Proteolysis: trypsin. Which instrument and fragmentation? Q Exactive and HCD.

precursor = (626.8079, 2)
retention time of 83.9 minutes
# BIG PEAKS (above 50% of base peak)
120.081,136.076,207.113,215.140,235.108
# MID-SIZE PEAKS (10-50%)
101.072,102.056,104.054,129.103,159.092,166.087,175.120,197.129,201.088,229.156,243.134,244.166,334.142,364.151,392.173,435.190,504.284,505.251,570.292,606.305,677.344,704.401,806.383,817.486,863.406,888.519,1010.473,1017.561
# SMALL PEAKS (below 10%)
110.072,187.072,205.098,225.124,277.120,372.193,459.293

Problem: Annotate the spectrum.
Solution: y1 at 175.12, y3 at 392.17, y4 at 505.25, y5 at 606.31, y6 at 677.34, y7 at 806.38, y8 at 863.41, y9 at 1010.47, b2 at 243.13, b2-18 at 225.12, b3-18 at 372.19, a1 at 102.06, a2 at 215.14, int GE at 187.07, int EA at 201.09, int FG at 205.10, int FGE at 334.14, imm F at 120.08

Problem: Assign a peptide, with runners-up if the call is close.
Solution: ELFGEATIGC(cam)R
Assignment confidence: confident, 99%
Alternative assignments: none in contention
Looks chimeric with: AYEAITVPYPK (2+, m/z 626.34): b2 at 235.11, y2 at 244.17, b3 at 364.15, b4 at 435.19, y4 at 504.28, y6 at 704.40, y7 at 817.49, y8 at 888.52, y9 at 1017.56